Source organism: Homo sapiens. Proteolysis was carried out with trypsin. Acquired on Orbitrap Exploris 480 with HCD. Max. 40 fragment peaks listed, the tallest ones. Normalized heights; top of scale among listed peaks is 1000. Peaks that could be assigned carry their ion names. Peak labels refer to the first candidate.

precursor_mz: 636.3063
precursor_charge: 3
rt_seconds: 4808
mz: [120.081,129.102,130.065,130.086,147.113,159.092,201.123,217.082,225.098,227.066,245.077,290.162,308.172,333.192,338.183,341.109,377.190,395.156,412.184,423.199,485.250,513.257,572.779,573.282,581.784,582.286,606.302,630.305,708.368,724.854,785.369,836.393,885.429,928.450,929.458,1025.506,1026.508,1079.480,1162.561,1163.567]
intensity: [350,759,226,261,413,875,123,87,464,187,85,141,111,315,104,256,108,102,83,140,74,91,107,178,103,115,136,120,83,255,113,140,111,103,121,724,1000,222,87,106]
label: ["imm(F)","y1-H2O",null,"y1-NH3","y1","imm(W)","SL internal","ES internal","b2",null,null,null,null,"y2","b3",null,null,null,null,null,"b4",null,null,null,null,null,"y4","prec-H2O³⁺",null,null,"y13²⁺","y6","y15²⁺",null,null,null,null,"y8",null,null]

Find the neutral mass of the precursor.
1905.897 Da = 3 × (m/z − 1.00728).

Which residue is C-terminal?
K, lysine.

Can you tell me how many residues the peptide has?
Its length is 16 residues.

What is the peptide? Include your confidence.
HSLFGTGKDQTESWWK (confidence 0.99)

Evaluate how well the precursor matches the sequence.
The computed m/z is 636.3076; the error is therefore -2.0 ppm.

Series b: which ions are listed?
b2, b3 and b4.

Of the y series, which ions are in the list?
y1, y2, y4, y6, y8, y13 and y15.

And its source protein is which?
Bifunctional 3'-5' exonuclease/ATP-dependent helicase WRN (WRN, Q14191), residues 1001 to 1016.